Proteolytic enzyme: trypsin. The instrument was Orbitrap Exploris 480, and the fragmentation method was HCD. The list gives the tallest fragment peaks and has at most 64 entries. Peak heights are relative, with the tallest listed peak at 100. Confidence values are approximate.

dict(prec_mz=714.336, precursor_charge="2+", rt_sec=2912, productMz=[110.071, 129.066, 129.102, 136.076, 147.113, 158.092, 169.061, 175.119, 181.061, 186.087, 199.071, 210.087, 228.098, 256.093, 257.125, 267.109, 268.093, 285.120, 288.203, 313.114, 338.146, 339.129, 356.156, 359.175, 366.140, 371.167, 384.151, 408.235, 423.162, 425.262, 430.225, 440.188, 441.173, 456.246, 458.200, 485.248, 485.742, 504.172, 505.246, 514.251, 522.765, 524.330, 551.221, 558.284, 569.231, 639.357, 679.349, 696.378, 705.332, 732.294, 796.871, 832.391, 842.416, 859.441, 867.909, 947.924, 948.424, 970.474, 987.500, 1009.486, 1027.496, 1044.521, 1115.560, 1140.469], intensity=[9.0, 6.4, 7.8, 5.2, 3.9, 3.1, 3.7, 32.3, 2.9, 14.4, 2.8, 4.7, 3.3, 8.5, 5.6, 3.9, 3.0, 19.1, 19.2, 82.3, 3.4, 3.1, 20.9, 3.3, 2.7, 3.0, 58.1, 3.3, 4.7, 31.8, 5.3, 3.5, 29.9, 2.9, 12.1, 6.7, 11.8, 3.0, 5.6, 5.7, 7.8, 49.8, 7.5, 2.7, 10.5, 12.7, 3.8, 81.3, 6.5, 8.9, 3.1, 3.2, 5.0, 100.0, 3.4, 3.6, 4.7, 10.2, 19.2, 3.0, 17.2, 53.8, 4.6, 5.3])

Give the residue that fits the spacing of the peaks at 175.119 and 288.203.
The separation is 113.084, consistent with leucine or isoleucine (L/I) at residue mass 113.084.

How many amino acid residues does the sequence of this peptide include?
The peptide has 14 residues.

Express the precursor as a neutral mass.
1426.657 Da, the result of (m/z minus 1.00728) times 2.

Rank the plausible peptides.
[Gln->pyro-Glu]-QSGGAGQYGDVHIR
ID confidence: firm, 99%
Close rivals: none close

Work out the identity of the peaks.
110.071 [immonium H]; 129.066 [GA internal]; 136.076 [immonium Y]; 158.092 [y(1)-NH3+]; 175.119 [y(1)+]; 181.061 [b(2)-H2O+]; 186.087 [GQ internal]; 199.071 [b(2)+]; 228.098 [a(3)+]; 256.093 [b(3)+]; 257.125 [AGQ internal]; 285.120 [a(4)+]; 288.203 [y(2)+]; 313.114 [b(4)+]; 356.156 [a(5)+]; 366.140 [b(5)-H2O+]; 384.151 [b(5)+]; 408.235 [y(3)-NH3+]; 423.162 [b(6)-H2O+]; 425.262 [y(3)+]; 430.225 [y(7)++]; 441.173 [b(6)+]; 485.248 [y(8)-H2O++]; 485.742 [y(8)-NH3++]; 514.251 [y(9)-NH3++]; 522.765 [y(9)++]; 524.330 [y(4)+]; 551.221 [b(7)-H2O+]; 558.284 [y(10)++]; 569.231 [b(7)+]; 639.357 [y(5)+]; 679.349 [y(6)-NH3+]; 696.378 [y(6)+]; 705.332 [p-H2O++]; 732.294 [b(8)+]; 842.416 [y(7)-NH3+]; 859.441 [y(7)+]; 970.474 [y(8)-NH3+]; 987.500 [y(8)+]; 1027.496 [y(9)-NH3+]; 1044.521 [y(9)+]; 1115.560 [y(10)+]; 1140.469 [b(12)+]

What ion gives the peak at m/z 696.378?
The annotation at m/z 696.378 is y(6)+, which stands for the last 6 residues (GDVHIR), charge 1+.